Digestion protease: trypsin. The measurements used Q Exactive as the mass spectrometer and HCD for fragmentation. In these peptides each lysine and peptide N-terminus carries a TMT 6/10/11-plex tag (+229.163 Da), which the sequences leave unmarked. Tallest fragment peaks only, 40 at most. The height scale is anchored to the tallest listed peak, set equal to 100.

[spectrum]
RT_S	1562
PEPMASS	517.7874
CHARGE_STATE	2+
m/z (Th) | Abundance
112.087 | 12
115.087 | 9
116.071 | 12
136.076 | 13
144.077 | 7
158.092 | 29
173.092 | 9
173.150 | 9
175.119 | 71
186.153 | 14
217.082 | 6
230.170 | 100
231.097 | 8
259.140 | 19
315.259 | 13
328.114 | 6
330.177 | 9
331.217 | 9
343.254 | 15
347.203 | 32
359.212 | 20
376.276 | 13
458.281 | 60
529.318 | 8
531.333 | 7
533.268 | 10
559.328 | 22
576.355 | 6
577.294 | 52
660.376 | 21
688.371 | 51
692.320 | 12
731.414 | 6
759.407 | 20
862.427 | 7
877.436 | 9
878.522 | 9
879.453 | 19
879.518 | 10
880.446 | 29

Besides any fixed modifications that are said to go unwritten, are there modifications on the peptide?
Modifications to report: none.

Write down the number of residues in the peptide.
It has 7 residues.

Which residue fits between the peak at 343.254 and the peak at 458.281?
The distance between the peaks is 115.027, which fits the residue mass of aspartate (D), 115.027.

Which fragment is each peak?
- 112.087: imm R-NH3
- 158.092: y1-NH3
- 173.092: internal AT
- 175.119: y1
- 217.082: internal DT
- 230.170: intact tag
- 231.097: internal TE
- 259.140: y2-NH3
- 315.259: a1
- 330.177: y3-NH3
- 343.254: b1
- 347.203: y3
- 458.281: b2
- 531.333: a3
- 559.328: b3
- 577.294: y5
- 660.376: a4
- 688.371: b4
- 692.320: y6
- 731.414: a5
- 759.407: b5

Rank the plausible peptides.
{"LDTEATR": 0.99}

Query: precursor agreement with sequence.
Theoretical m/z = 517.7876, thus error = -0.4 ppm.

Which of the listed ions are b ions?
b1, b2, b3, b4 and b5.